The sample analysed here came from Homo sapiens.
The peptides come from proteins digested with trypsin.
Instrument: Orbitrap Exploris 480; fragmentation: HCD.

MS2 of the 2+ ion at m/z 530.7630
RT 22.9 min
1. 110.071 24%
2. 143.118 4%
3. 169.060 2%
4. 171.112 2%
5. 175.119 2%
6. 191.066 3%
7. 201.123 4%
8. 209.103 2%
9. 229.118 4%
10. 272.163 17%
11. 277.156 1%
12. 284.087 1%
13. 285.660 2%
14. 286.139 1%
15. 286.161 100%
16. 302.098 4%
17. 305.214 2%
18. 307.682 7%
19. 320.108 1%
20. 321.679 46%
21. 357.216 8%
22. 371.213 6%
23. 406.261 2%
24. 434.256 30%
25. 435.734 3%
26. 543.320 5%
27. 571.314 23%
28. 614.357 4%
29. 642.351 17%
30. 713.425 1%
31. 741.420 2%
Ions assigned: imm(H) at 110.071, y2 at 191.066, int. VEG at 286.139, y3-H2O at 302.098, whole tag at 305.214, y3 at 320.108, b4²⁺ at 371.213, a1 at 406.261, b1 at 434.256, b5²⁺ at 435.734, a2 at 543.320, b2 at 571.314, a3 at 614.357, b3 at 642.351, a4 at 713.425, b4 at 741.420
Proposed sequence: [+304.2071]-EHAVEGD
Confidence in the match: 98%
Intensity explained: 39%
Bonds covered: 5 of 6
Protein: Alpha-2-HS-glycoprotein (AHSG, P02765)
Species: Homo sapiens
Observed mass: 1059.511 Da